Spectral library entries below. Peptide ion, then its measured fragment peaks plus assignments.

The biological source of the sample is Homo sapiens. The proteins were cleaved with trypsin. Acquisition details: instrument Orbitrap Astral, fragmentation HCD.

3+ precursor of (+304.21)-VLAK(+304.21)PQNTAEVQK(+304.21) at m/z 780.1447
110.071 / 54
179.172 / 15
190.162 / 13
209.143 / 23
221.101 / 24
228.110 / 16
230.169 / 35
232.177 / 19
233.181 / 22
238.136 / 22
278.877 / 23
279.478 / 14
282.192 / 22
295.202 / 24
304.212 / 18
305.214 / 43 whole tag
323.227 / 29
324.149 / 13
344.192 / 21
374.249 / 22
376.286 / 49 a(1)
388.290 / 22
404.231 / 14
404.284 / 40 b(1)
428.161 / 18
430.299 / 15
444.272 / 13
448.301 / 21
465.769 / 49
489.254 / 45
510.855 / 60 b(4)(2+)
511.357 / 63 b(4)(2+) isotope
512.296 / 18
517.365 / 17 b(2)
518.373 / 20
522.326 / 14
529.823 / 15
579.379 / 100 y(2)
605.431 / 45
629.267 / 20
659.868 / 16 y(9)(2+)
668.479 / 23
678.446 / 26 y(3)
680.933 / 21
688.500 / 27
715.372 / 43
726.481 / 24
731.459 / 31
740.352 / 15
740.412 / 21
748.421 / 15
752.410 / 27
752.475 / 22
777.695 / 53
790.473 / 29 y(4)-17
803.009 / 44
805.418 / 24
807.493 / 37 y(4)
830.990 / 31 b(10)(2+)
831.568 / 24
843.542 / 28
846.956 / 21
859.592 / 18
862.584 / 27
863.404 / 19
866.535 / 44
874.901 / 33
876.027 / 52 y(10)(2+)
878.536 / 82 y(5)
888.515 / 16
889.545 / 15
901.510 / 42
908.960 / 21
968.572 / 43
975.495 / 15
976.564 / 20
1004.604 / 19
1021.703 / 26
1031.696 / 31
1087.548 / 30
1088.612 / 26
1088.681 / 20
1089.694 / 20
1090.144 / 95
1092.655 / 56
1093.642 / 20
1141.584 / 15
1160.598 / 21
1300.725 / 14 y(9)-18
1314.735 / 16
1318.727 / 34 y(9)
1319.728 / 52 y(9) isotope
1339.624 / 36
1372.892 / 16
1385.698 / 27
1477.799 / 21
1586.787 / 19
1662.921 / 24
1808.917 / 25
1895.109 / 27
How sure: 0.99